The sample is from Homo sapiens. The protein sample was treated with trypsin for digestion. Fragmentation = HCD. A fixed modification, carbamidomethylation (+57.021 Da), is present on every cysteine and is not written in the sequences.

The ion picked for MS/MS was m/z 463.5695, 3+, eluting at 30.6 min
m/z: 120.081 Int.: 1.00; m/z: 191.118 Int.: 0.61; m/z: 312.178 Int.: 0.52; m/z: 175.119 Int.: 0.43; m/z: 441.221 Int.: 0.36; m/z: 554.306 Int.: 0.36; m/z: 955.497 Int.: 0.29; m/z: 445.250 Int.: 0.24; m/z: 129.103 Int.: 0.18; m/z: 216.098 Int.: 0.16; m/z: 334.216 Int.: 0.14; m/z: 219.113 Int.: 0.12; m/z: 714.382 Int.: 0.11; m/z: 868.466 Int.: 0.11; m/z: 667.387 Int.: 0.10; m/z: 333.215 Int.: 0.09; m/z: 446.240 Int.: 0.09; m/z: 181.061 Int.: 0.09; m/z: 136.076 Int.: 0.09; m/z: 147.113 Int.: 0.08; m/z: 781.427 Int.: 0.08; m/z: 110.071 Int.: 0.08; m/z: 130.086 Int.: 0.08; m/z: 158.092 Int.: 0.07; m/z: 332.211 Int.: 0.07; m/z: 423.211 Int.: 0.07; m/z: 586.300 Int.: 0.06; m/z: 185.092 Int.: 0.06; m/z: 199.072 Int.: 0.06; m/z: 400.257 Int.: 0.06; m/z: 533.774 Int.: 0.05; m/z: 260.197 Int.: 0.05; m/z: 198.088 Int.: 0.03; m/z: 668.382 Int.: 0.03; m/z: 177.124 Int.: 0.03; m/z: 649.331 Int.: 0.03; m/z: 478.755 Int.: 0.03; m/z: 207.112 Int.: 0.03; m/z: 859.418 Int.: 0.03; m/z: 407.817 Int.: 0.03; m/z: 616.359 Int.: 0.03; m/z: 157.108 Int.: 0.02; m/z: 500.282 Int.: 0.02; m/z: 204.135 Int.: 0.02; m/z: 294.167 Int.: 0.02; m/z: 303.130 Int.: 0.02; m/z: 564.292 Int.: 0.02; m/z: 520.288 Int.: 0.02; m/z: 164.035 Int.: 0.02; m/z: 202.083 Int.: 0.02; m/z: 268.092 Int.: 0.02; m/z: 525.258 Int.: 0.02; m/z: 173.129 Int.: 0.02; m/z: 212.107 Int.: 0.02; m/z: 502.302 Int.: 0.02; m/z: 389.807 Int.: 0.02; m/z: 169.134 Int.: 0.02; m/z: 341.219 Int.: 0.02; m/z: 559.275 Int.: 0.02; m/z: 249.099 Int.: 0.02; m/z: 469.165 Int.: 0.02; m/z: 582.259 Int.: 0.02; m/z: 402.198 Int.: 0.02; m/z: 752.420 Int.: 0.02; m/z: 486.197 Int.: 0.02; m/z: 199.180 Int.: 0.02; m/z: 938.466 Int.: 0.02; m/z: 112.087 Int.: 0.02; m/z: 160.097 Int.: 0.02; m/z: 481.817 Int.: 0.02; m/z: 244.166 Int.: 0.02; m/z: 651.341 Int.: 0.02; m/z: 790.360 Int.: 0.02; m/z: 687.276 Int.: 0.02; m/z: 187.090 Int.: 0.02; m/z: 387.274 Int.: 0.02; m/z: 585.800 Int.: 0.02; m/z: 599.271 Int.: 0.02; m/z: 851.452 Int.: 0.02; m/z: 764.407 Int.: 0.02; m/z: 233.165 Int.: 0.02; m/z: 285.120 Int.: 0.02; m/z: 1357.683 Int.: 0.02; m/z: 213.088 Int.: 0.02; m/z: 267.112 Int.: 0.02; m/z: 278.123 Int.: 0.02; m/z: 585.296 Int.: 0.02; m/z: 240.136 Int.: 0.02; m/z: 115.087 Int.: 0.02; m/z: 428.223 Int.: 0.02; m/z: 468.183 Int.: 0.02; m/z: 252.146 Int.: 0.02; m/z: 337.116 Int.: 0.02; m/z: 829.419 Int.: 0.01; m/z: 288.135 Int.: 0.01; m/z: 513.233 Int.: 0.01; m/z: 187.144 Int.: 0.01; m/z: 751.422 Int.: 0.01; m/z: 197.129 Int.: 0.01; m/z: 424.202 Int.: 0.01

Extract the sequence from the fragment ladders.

Precursor: m/z 463.5695; charge: 3+; neutral mass: 1387.687 Da.

y-ion series, C-terminus onward, starting at 19.018 (water plus a proton):
y1 175.119: +156.101 = R
y2 312.178: +137.059 = H
y3 441.221: +129.043 = E
y4 554.306: +113.085 = L/I
y5 667.387: +113.081 = L/I
y6 781.427: +114.040 = N
y7 868.466: +87.039 = S
y8 955.497: +87.031 = S
The last y ion falls 433.20 short of MH+, which corresponds to an unassigned stretch

The steps fix [gap 433.20]SSNLLEHR, where a mass stands for residues that they leave open. I and L are not distinguished.

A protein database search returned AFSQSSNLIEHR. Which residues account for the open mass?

433.20 = AFSQ (calculated 433.196)
Total: 1387.684 Da calculated, 1387.687 Da from the precursor.

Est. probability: 0.99
Peak labels: immonium H at 110.071, immonium R-NH3 at 112.087, immonium F at 120.081, y1-H2O at 157.108, y1-NH3 at 158.092, y1 at 175.119, a2 at 191.118, SQ-H2O internal at 198.088, SN internal at 202.083, y3-H2O 2+ at 212.107, SQ internal at 216.098, b2 at 219.113, EH-H2O internal at 249.099, EH internal at 267.112, SQS-H2O internal at 285.120, b3-H2O at 288.135, y2-H2O at 294.167, SQS internal at 303.130, y2 at 312.178, NLI internal at 341.219, SSNL internal at 402.198, y3-H2O at 423.211, y3 at 441.221, y9-NH3 2+ at 533.774, y4 at 554.306, y10 2+ at 585.800, y5 at 667.387, y6-NH3 at 764.407, y6 at 781.427, y7 at 868.466, y8-NH3 at 938.466, y8 at 955.497